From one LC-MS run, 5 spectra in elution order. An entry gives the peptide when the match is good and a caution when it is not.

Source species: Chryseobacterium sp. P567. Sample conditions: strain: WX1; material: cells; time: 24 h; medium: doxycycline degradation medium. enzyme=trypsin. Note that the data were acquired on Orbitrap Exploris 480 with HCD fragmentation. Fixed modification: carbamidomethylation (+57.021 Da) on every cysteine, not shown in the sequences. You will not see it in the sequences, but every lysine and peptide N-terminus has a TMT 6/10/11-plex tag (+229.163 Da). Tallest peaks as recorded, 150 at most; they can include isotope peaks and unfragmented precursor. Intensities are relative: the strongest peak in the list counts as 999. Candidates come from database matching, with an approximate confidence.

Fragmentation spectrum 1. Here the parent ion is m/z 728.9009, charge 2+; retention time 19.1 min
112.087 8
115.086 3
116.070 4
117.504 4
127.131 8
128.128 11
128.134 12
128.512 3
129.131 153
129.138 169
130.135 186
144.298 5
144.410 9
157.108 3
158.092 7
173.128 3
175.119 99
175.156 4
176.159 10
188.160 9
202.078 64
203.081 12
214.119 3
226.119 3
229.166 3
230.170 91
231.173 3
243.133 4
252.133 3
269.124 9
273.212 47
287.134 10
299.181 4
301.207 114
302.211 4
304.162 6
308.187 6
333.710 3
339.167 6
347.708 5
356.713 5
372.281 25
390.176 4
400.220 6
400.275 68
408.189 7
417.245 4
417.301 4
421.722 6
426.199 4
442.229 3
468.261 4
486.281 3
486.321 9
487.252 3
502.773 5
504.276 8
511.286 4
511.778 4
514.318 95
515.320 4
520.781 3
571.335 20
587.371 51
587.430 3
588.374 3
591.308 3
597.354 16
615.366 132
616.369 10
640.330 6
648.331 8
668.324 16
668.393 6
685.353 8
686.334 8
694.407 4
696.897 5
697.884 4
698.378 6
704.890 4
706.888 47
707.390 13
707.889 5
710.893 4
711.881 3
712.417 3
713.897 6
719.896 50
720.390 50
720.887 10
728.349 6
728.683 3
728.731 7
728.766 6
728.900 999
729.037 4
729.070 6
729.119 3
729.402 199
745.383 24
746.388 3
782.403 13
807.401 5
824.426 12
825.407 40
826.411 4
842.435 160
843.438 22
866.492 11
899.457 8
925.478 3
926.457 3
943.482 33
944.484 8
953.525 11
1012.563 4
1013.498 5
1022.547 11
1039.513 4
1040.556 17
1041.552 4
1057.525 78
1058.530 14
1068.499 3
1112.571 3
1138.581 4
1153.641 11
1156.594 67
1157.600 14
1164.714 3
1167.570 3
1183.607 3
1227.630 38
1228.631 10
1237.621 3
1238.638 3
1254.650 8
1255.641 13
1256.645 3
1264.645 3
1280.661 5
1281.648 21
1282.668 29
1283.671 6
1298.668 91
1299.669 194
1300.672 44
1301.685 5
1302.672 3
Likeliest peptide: AVNTPPGSSLER
Certainty: almost certain
Other possibilities: none
Fragment annotation:
precursor^2+ 728.900
tag reporter 130.135
tag reporter 129.138
y8 842.435
tag reporter 129.131
b4 615.366
b1 301.207
y1 175.119
b3 514.318
tag ion 230.170
y10 1057.525
b2 400.275
y11 1156.594
a4 587.371
precursor-H2O^2+ 719.896
a1 273.212
y8-NH3 825.407
y9 943.482
a2 372.281
y7 745.383
y8 isotope 843.438
b9 1040.556
b4-H2O 597.354
y11 isotope 1157.600
y10 isotope 1058.530
tag reporter 128.134
y8-H2O 824.426
b10 1153.641
b9-H2O 1022.547
tag reporter 128.128
b8 953.525
b7 866.492
y2-NH3 287.134
b4 isotope 616.369
a3 486.321
y6 648.331
tag reporter 127.131
immonium R-NH3 112.087
y4 504.276
y9 isotope 944.484
y1-NH3 158.092
y3-NH3 400.220
y2 304.162
PPGS internal 339.167
y8^2+ 421.722
b9 isotope 1041.552
PPGSS internal 426.199
a9 1012.563
y3 417.245
b3 isotope 515.320
y8-NH3 isotope 826.411
y10-H2O 1039.513
b1 isotope 302.211
y11-H2O 1138.581
b5-H2O 694.407
LE internal 243.133
PPG internal 252.133
y7 isotope 746.388
VN internal 214.119
y4-NH3 487.252
a4 isotope 588.374
y9-NH3 926.457
y5 591.308
b5 712.417
PGSSL internal 442.229
tag ion isotope 231.173
y1-H2O 157.108
y9-H2O 925.478

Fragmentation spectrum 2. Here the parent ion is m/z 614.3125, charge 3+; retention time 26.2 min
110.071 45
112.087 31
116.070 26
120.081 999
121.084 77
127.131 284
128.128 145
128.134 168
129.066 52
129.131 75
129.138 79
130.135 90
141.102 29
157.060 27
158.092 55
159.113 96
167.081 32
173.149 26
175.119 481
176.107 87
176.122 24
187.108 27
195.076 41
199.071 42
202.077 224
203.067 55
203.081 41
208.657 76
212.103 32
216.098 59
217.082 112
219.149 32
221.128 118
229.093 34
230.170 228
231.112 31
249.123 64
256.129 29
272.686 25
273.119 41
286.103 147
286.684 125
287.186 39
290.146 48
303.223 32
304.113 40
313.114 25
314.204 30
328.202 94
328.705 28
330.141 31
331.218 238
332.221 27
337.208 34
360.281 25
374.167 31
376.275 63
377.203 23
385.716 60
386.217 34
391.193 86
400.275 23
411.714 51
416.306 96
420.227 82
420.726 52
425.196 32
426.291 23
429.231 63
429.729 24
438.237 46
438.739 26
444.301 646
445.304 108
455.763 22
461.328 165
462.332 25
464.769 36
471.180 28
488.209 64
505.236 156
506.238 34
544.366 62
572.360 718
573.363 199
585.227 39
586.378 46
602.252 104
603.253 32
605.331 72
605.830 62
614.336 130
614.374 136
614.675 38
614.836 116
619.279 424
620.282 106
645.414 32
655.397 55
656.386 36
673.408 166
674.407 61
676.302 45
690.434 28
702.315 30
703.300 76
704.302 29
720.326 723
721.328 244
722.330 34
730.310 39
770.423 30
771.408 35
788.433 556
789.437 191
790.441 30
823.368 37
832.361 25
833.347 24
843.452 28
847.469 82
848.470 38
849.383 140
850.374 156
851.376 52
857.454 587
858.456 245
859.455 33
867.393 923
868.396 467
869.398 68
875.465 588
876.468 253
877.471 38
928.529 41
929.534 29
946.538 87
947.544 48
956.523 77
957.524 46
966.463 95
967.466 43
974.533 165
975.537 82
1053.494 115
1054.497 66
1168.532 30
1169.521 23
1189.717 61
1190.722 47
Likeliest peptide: TIQTDSVFTNNTDR
Certainty: almost certain
Other possibilities: none
Fragment annotation:
immonium F 120.081
y7 867.393
y6 720.326
b3 572.360
b2 444.301
b6 875.465
b6-H2O 857.454
b5 788.433
y1 175.119
y7 isotope 868.396
y5 619.279
tag reporter 127.131
b6 isotope 876.468
b6-H2O isotope 858.456
y6 isotope 721.328
b1 331.218
tag ion 230.170
b3 isotope 573.363
b5 isotope 789.437
tag reporter 128.134
b4 673.408
b7 974.533
y4 505.236
y7-NH3 850.374
TDS-H2O internal 286.103
tag reporter 128.128
y7-H2O 849.383
FT-CO internal 221.128
y9 1053.494
TD internal 217.082
b2 isotope 445.304
y5 isotope 620.282
y5-NH3 602.252
SV-CO internal 159.113
a2 416.306
y8 966.463
tag reporter 130.135
a7 946.538
y3 391.193
b7 isotope 975.537
a6 847.469
tag reporter 129.138
b7-H2O 956.523
immonium F isotope 121.084
y6-NH3 703.300
tag reporter 129.131
y7 2nd isotope 869.398
y9 isotope 1054.497
y4-NH3 488.209
FT internal 249.123
a3 544.366
b4 isotope 674.407
TN internal 216.098
b4-H2O 655.397
y1-NH3 158.092
DS internal 203.067
y7-NH3 isotope 851.376
a7 isotope 947.544
y2 290.146
b7-H2O isotope 957.524
y8 isotope 967.466
TD-H2O internal 199.071
y2-NH3 273.119
TDS internal 304.113
a6 isotope 848.470
b6 2nd isotope 877.471
b4-NH3 656.386
b5-NH3 771.408
NN internal 229.093
y4 isotope 506.238
y6 2nd isotope 722.330
b6-H2O 2nd isotope 859.455
y7-H2O^2+ 425.196
a1 303.223
a4 645.414
y5-NH3 isotope 603.253
immonium R-NH3 112.087
FT-H2O internal 231.112
TNN internal 330.141
y3-NH3 374.167
b5-H2O 770.423
y10 1168.532
y6-H2O 702.315
b5 2nd isotope 790.441
y6-NH3 isotope 704.302
b1 isotope 332.221
SV internal 187.108
y1 isotope 176.122
b2-H2O 426.291

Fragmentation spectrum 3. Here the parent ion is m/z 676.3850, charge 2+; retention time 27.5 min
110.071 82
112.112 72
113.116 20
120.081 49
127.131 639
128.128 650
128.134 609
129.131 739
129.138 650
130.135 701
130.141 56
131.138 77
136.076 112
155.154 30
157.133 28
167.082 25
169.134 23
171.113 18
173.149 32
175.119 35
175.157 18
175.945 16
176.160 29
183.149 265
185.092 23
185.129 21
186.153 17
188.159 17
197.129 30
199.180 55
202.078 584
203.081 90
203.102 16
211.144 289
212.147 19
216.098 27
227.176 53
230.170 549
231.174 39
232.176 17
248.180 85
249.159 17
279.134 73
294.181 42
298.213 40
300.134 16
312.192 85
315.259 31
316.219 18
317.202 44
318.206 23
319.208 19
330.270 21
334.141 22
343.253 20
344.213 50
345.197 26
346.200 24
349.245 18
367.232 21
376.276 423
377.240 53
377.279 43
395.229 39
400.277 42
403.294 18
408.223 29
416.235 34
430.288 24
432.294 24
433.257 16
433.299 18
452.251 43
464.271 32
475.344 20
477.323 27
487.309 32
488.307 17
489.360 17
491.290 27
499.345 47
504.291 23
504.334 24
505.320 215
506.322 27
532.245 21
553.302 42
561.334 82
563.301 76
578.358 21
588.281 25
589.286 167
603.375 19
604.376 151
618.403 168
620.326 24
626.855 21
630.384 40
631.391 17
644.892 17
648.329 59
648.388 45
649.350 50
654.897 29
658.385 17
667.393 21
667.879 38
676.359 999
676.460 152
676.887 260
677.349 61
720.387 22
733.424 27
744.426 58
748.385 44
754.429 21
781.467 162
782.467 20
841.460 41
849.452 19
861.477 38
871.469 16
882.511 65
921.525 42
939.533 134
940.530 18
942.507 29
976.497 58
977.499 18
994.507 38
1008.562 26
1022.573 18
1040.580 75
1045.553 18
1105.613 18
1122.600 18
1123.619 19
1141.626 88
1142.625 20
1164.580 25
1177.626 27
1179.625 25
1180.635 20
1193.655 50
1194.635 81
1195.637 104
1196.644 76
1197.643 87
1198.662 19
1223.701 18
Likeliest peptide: NFENEIK
Certainty: about even
Other possibilities: none
Fragment annotation:
tag reporter 129.131
tag reporter 130.135
tag reporter 128.128
tag reporter 129.138
tag reporter 127.131
tag reporter 128.134
tag ion 230.170
y1 376.276
y3 618.403
tag reporter 131.138
b6 976.497
tag reporter 130.141
b1 344.213
immonium F 120.081
y1 isotope 377.279
tag ion isotope 231.174
precursor-NH3^2+ 667.879
y6 1008.562
b3 620.326
a1 316.219
b6 isotope 977.499
y2 489.360

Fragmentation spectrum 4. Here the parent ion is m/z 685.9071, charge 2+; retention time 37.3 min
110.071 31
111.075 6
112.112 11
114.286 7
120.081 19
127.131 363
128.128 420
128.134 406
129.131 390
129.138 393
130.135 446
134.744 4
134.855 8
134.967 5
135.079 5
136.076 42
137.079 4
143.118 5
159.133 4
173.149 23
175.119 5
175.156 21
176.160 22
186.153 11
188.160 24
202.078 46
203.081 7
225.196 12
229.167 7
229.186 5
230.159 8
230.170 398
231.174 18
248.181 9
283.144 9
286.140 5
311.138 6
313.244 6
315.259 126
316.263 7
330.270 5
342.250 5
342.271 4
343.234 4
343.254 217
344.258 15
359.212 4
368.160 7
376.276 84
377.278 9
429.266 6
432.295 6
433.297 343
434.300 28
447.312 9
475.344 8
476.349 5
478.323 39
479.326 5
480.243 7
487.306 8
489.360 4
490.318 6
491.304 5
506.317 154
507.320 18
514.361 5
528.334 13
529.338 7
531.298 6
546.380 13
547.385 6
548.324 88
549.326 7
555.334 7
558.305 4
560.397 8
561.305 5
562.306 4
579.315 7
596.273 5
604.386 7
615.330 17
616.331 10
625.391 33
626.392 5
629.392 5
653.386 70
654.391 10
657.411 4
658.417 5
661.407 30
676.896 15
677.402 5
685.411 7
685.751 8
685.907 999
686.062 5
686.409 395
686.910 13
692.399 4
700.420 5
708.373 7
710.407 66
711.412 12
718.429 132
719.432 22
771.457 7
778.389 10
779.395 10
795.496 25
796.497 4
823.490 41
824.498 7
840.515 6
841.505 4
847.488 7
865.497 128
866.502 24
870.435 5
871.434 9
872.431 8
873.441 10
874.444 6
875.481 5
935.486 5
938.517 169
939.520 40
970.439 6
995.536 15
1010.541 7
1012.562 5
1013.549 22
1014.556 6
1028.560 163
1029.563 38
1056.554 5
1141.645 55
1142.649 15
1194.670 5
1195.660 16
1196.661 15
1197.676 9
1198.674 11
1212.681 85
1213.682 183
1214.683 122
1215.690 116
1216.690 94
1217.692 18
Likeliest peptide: LYFGLN(+0.98)GK
Certainty: almost certain
Other possibilities: none
Fragment annotation:
precursor^2+ 685.907
tag reporter 130.135
tag reporter 128.128
tag reporter 128.134
tag ion 230.170
precursor^2+ isotope 686.409
tag reporter 129.138
tag reporter 129.131
tag reporter 127.131
y2 433.297
b1 343.254
b6 938.517
y7 1028.560
b2 506.317
y5 718.429
y6 865.497
a1 315.259
y3 548.324
y1 376.276
b3 653.386
b4 710.407
immonium Y 136.076
b5 823.490
b6 isotope 939.520
a2 478.323
y7 isotope 1029.563
a3 625.391
y4 661.407
y2 isotope 434.300
a5 795.496
y6 isotope 866.502
y5 isotope 719.432
immonium F 120.081
tag ion isotope 231.174
b2 isotope 507.320
precursor-H2O^2+ 676.896
b1 isotope 344.258
b7 995.536
precursor^2+ 2nd isotope 686.910
b4 isotope 711.412
b3 isotope 654.391
y1 isotope 377.278
YF-CO internal 283.144
y3 isotope 549.326
a1 isotope 316.263
YFG internal 368.160
b5 isotope 824.498
YF internal 311.138
y3-NH3 531.298
precursor-H2O^2+ isotope 677.402
a3 isotope 626.392
a2 isotope 479.326
GLN(+0.98) internal 286.140
a5 isotope 796.497
b4-H2O 692.399
immonium Y isotope 137.079

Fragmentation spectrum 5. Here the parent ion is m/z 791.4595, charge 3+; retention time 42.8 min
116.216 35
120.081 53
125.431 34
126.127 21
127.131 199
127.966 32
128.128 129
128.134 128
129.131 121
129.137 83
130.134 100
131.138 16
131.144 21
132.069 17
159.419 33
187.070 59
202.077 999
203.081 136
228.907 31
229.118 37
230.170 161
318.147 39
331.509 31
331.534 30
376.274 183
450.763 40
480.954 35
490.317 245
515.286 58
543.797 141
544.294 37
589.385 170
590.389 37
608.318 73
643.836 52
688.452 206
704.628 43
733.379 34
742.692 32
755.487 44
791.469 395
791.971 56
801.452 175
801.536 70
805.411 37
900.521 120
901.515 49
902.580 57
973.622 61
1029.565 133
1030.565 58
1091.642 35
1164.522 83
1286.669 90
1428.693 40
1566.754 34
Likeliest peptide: IISEEVEGEALATLVVNK
Certainty: almost certain
Other possibilities: none
Fragment annotation:
y2 490.317
y4 688.452
tag reporter 127.131
y1 376.274
b5 801.452
y3 589.385
tag ion 230.170
b7 1029.565
tag reporter 128.128
tag reporter 128.134
tag reporter 129.131
b6 900.521
tag reporter 130.134
b10 1286.669
tag reporter 129.137
y5 801.536
y7 973.622
b7 isotope 1030.565
y6 902.580
y3 isotope 590.389
tag reporter 131.144
tag reporter 126.127
tag reporter 131.138